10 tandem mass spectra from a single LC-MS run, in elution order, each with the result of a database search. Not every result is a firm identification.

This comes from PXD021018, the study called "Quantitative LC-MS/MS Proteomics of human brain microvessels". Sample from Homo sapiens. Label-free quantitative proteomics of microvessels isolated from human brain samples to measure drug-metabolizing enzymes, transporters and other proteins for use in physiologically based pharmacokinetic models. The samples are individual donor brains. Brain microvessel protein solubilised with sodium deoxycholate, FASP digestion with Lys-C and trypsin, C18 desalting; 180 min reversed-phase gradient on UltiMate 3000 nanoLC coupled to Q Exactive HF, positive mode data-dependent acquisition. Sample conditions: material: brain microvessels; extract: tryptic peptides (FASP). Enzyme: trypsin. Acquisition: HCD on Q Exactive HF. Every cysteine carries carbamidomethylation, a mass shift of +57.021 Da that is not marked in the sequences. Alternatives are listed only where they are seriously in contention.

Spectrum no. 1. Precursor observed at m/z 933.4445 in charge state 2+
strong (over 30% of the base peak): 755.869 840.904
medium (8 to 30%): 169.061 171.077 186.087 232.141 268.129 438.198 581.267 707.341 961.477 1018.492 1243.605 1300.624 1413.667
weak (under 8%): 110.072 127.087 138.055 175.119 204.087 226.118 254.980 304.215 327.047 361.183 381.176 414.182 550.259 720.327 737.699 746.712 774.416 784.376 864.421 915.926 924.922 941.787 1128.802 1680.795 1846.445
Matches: {"GQP[Oxidation]GPP[Oxidation]GPQGPP[Oxidation]GIGYEGR": "75%"}
Explained peaks: b2-17 169.061; int. P[Oxidation]G 171.077; y1 175.119; b2 186.087; int. PQ 226.118; y2 232.141; int. P[Oxidation]GP 268.129; y3 361.183; int. P[Oxidation]GPP[Oxidation] 381.176; int. P[Oxidation]GPP[Oxidation]G 438.198; int. PP[Oxidation]GPQG 550.259; y5 581.267; y14^2+ 707.341; b8 720.327; y15^2+ 755.869; y16^2+ 784.376; y17^2+ 840.904; y8 864.421; precursor-17^2+ 924.922; y9 961.477; y10 1018.492; y12 1243.605; y13 1300.624; y14 1413.667; y17 1680.795

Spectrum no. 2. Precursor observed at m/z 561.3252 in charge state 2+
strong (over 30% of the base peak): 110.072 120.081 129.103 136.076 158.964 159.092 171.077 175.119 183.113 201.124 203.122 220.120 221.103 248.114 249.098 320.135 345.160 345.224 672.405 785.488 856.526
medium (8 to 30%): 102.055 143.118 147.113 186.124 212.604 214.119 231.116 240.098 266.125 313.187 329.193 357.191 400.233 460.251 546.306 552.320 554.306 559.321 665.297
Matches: {"QHAILVDLGR": "99%"}
Mods: none | Elemental formula: C49H84N16O14 | Order not shown by the fragments: Q1-H2, L8-G9
Explained peaks: H immonium 110.072; y1 175.119; b2-18 248.114; b2-17 249.098; b2 266.125; b3-17 320.135; y3 345.224; y4 460.251; b5-17 546.306; precursor-18^2+ 552.320; y5 559.321; y6 672.405; y7 785.488; y8 856.526

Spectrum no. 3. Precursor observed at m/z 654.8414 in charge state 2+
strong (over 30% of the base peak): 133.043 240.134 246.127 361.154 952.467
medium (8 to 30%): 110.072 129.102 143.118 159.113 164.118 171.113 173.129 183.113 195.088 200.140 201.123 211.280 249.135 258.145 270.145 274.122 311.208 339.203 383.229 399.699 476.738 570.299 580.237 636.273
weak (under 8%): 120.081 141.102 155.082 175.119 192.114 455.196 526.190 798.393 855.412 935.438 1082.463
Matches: {"GISVPGPMGPSGPR": "99%"}
Mods: none | Elemental formula: C56H93N17O17S | Order not shown by the fragments: G1-I2, P7-M8, G9-P13
Explained peaks: a2 143.118; int. PG 155.082; b2 171.113; int. IS-28 173.129; y1 175.119; int. IS-18 183.113; int. IS 201.123; b3-18 240.134; b3 258.145; b4-18 339.203; y8^2+ 399.699; y10^2+ 476.738; y6 570.299; y8 798.393; y9 855.412; y10-17 935.438; y10 952.467

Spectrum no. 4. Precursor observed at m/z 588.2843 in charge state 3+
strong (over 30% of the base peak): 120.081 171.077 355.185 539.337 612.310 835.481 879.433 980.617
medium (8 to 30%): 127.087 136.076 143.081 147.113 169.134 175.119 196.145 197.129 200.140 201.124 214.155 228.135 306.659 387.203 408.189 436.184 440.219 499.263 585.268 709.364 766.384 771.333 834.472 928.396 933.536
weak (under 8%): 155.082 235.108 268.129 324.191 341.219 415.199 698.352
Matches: {"EGPP[Oxidation]GFP[Oxidation]GLP[Oxidation]GPP[Oxidation]GPP[Oxidation]GR": "35%"}
Explained peaks: F immonium 120.081; int. GP-28 127.087; int. P[Oxidation]G-28 143.081; int. GP 155.082; int. P[Oxidation]G 171.077; y1 175.119; int. GPP[Oxidation] 268.129; y6^2+ 306.659; y7^2+ 355.185; int. PP[Oxidation]GF 415.199; b5-18 436.184; y9^2+ 440.219; y5 499.263; int. PP[Oxidation]GFP[Oxidation]G 585.268; y6 612.310; y7 709.364; y8 766.384; b8 771.333; y9 879.433

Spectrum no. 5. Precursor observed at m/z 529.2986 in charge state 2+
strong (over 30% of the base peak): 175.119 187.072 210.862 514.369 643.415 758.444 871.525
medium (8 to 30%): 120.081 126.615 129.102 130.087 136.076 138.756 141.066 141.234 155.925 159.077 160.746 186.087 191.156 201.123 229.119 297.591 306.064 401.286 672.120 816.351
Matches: {"ADLDELLIR": "99%"}
Mods: none | Elemental formula: C46H80N12O16 | Order not shown by the fragments: A1-D2
Explained peaks: a2 159.077; y1 175.119; b2 187.072; int. DL-28 201.123; int. DL 229.119; y3 401.286; y4 514.369; y5 643.415; y6 758.444; y7 871.525

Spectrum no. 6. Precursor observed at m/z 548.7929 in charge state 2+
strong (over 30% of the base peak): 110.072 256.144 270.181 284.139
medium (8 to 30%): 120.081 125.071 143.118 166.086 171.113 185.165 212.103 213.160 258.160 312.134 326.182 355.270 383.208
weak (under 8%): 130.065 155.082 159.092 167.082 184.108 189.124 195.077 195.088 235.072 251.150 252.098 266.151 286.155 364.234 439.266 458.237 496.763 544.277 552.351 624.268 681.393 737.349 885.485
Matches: {"NPGFEIIHGL": "99%"}
Mods: none | Elemental formula: C51H77N13O14 | Order not shown by the fragments: N1-P2, G3-F4, G9-L10
Explained peaks: H immonium 110.072; F immonium 120.081; y2-18 171.113; a2 184.108; y2 189.124; b2-17 195.077; b2 212.103; b3-17 252.098; y3 326.182; int. IIH 364.234; y4 439.266; int. PGFEI 544.277; y5 552.351; y6 681.393; y8 885.485

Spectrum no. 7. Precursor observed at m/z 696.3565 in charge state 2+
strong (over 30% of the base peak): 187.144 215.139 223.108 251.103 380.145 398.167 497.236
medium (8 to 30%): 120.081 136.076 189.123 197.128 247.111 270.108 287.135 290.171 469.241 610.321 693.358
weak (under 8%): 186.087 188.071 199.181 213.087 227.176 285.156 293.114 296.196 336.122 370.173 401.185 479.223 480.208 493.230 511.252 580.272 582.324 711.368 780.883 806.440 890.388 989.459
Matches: {"SYELPDGQVITIG": "99%"}
Mods: none | Elemental formula: C62H98N14O22 | Order not shown by the fragments: S1-Y2, P5-Q8, I12-G13
Explained peaks: Y immonium 136.076; int. GQ 186.087; int. IT-28 187.144; y2 189.123; int. IT-18 197.128; int. PD 213.087; int. IT 215.139; a2 223.108; b2 251.103; int. PDG 270.108; int. GQV 285.156; y3 290.171; int. YE 293.114; b3 380.145; int. PDGQ 398.167; b4 493.230; int. PDGQV 497.236; int. PDGQVI 610.321; b8 890.388; b9 989.459

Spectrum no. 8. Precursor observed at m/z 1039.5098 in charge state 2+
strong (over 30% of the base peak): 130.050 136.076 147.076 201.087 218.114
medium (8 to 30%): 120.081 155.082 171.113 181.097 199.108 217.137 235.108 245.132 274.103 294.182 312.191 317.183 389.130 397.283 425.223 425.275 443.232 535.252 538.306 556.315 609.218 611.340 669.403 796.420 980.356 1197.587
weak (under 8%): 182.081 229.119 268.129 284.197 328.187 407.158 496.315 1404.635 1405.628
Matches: {"MLPTIIADNAGYDSADLVAQ": "90%"}
Mods: none | Elemental formula: C90H144N22O32S | Order not shown by the fragments: M1-L2, P3-T4, A7-L17
Explained peaks: y1-17 130.050; Y immonium 136.076; y1 147.076; int. VA 171.113; int. PT-18 181.097; int. PT 199.108; y2-17 201.087; a2 217.137; y2 218.114; int. DL 229.119; b2 245.132; int. DSA 274.103; int. LVA 284.197; int. LPT-18 294.182; int. LPT 312.191; y3 317.183; int. DLV 328.187; int. DSAD 389.130; int. AGYD 407.158; b4-18 425.223; int. LPTI 425.275; b4 443.232; int. PTIIA 496.315; b5-18 538.306; b5 556.315; int. PTIIAD 611.340; b6 669.403

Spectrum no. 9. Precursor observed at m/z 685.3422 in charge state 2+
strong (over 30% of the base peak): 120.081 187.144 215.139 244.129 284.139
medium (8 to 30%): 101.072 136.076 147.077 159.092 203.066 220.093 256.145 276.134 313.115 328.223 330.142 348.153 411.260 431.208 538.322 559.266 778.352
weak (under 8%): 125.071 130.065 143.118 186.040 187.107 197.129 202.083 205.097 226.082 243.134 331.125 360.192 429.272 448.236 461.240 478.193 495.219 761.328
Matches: {"TIITYPWFQNS": "99%"}
Mods: none | Elemental formula: C66H92N14O18 | Order not shown by the fragments: T1-I2, P6-W7, N10-S11
Explained peaks: Q immonium 101.072; F immonium 120.081; Y immonium 136.076; W immonium 159.092; a2 187.144; b2-18 197.129; y2-18 202.083; y2-17 203.066; b2 215.139; y2 220.093; int. PW-28 256.145; int. FQ 276.134; int. PW 284.139; b3 328.223; y3-18 330.142; y3-17 331.125; y3 348.153; b4-18 411.260; b4 429.272; int. PWF 431.208; y4-17 478.193; y4 495.219; int. PWFQ 559.266; y6-17 761.328; y6 778.352

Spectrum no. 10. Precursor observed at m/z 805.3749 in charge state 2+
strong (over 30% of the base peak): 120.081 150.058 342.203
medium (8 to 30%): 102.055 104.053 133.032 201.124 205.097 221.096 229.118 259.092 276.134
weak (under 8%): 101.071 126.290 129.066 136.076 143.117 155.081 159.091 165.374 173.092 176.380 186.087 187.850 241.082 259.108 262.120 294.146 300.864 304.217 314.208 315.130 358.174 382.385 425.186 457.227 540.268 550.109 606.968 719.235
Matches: {"LDILDTAGQEEFGAM": "55%"}
Explained peaks: Q immonium 101.071; E immonium 102.055; M immonium 104.053; F immonium 120.081; int. AG 129.066; y1 150.058; int. TA-18 155.081; int. TA 173.092; int. GQ 186.087; a2 201.124; int. FG 205.097; y2 221.096; b2 229.118; int. EE-18 241.082; int. EE 259.092; int. FGA 276.134; a3 314.208; int. GQE 315.130; b3 342.203; int. TAGQ 358.174; y4 425.186; int. DILD 457.227